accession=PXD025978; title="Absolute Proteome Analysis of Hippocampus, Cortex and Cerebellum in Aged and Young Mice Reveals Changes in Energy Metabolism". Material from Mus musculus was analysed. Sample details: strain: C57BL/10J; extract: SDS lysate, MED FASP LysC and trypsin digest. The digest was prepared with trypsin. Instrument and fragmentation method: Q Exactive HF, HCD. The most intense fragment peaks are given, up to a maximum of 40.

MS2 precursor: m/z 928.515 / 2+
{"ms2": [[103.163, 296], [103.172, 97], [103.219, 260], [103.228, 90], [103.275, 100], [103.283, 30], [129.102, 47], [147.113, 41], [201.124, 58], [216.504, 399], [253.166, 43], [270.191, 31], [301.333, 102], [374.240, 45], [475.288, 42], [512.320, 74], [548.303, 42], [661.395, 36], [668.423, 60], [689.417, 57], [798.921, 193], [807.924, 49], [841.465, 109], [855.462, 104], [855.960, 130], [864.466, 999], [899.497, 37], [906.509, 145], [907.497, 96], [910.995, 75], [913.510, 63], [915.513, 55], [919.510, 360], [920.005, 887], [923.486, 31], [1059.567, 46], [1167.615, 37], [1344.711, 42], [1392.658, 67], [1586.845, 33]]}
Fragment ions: y1 +K (147.11); y3 +NL (374.24); y4 +T (475.29); y6 +TL (689.42); y8 +PE (915.51); y10 +GS (1059.57); y12 +RE (1344.71); y14 +LE (1586.85); b2 +LR (270.19); b4 +LE (512.32); b5 +R (668.42); b10 (1167.62); b14 2+ (798.92); b15 2+ +L (855.46); y1-H2O (129.10); b2-NH3 (253.17); parent-H2O 2+ (919.51); parent-NH3 2+ (920.01); b15 2+ iso1 (855.96)
Best hit: LRLEREGSPETLTNLK (99%)
Theoretical neutral mass: 1855.0163 Da | Matched intensity: 42% | From protein: Very-long-chain (3R)-3-hydroxyacyl-CoA dehydratase 3 (Hacd3, Q8K2C9) | Observed mass: 1855.015 Da